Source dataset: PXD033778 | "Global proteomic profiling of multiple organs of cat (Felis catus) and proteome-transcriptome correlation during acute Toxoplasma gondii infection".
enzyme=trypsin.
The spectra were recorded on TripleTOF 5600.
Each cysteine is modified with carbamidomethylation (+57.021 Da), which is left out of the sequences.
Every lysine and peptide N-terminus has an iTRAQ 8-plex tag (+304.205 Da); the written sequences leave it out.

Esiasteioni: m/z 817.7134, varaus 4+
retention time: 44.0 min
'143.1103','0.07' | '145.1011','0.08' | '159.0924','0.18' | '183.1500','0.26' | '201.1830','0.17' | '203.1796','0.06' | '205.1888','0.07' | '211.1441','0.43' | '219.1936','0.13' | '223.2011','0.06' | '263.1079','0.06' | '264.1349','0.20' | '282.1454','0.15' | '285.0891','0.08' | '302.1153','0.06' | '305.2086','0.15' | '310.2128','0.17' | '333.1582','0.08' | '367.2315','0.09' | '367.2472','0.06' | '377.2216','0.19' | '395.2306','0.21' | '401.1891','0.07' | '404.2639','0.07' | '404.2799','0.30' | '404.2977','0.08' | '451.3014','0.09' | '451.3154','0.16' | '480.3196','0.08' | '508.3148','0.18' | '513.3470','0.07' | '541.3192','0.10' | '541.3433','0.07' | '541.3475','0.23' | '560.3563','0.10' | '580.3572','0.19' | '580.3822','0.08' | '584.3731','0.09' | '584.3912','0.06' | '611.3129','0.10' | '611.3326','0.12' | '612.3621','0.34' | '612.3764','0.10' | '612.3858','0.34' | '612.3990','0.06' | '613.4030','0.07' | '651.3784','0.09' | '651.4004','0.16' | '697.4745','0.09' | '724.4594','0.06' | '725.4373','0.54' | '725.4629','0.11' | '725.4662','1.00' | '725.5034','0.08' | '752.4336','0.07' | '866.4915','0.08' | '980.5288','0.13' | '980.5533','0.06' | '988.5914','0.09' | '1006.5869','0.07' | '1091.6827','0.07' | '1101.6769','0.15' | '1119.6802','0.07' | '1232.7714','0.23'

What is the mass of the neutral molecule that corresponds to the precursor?
3266.824 Da, obtained as 4 × (m/z − 1.00728).

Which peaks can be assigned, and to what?
451.32  y1
580.36  y2
651.40  y3
752.43  y4
866.49  y5
980.53  y6
611.33  y8(2+)
404.28  b1
541.34  b2
612.38  b3
725.46  b4
1006.59  b7
1119.68  b8
1232.77  b9
988.59  b7-H2O
1101.68  b8-H2O
513.35  a2
584.39  a3
1091.68  a8
264.13  internal PPS-H2O
282.15  internal PPS
310.21  internal PLV
395.23  internal LPPS
508.31  internal PPSLI
611.31  internal PLVWD
159.09  Imm-W

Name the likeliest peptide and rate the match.
VHALPPSLIPLVWDFGQLNNTAEK
Assignment confidence: very strong

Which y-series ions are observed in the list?
y1, y2, y3, y4, y5, y6 and y8.